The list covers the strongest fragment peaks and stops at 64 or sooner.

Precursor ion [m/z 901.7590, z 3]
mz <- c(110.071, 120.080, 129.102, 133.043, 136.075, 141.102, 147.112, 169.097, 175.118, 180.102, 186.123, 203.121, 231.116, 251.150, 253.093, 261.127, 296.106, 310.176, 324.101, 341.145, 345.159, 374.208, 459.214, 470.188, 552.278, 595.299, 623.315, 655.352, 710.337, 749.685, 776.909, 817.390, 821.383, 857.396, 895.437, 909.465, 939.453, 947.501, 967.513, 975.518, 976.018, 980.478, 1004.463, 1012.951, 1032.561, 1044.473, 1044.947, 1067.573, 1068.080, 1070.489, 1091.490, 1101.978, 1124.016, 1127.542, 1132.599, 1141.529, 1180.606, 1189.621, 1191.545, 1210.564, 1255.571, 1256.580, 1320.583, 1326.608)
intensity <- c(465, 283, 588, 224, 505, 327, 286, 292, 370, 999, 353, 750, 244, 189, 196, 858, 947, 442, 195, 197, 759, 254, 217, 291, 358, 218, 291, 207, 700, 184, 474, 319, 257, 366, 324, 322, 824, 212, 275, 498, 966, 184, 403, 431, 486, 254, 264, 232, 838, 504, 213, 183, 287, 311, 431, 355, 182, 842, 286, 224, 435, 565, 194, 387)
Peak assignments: 147.112 [y1 +K]; 310.176 [y2 +Y]; 552.278 [y4 +NQ]; 623.315 [y5 +A]; 939.453 [y8 +TQS]; 1070.489 [y9 +M]; 1141.529 [y10 +A]; 1255.571 [y11 +N]; 1326.608 [y12 +A]; 231.116 [b2 +MV]; 345.159 [b3 +N]; 595.299 [b5 +LH]; 857.396 [b7 +DF]; 1004.463 [b8 +F]; 1091.490 [b9 +S]; 817.390 [b14++]; 129.102 [y1-H2O]; 821.383 [y7-NH3]; 203.121 [a2]; 110.071 [immonium H]; 120.080 [immonium F]; 136.075 [immonium Y]; 1256.580 [y11 isotope]
Ranking: {"MVNLHDFFSTK[Carbamidomethyl]ANAMTQSANQYK": "70%"}

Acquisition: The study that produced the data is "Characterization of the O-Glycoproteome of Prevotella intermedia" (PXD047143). The biological source of the sample is Prevotella intermedia ATCC 25611 = DSM 20706. Conditions of this sample: strain: ATCC 25611. Proteolysis was carried out with trypsin. Mass spectrometer: Orbitrap Fusion Lumos.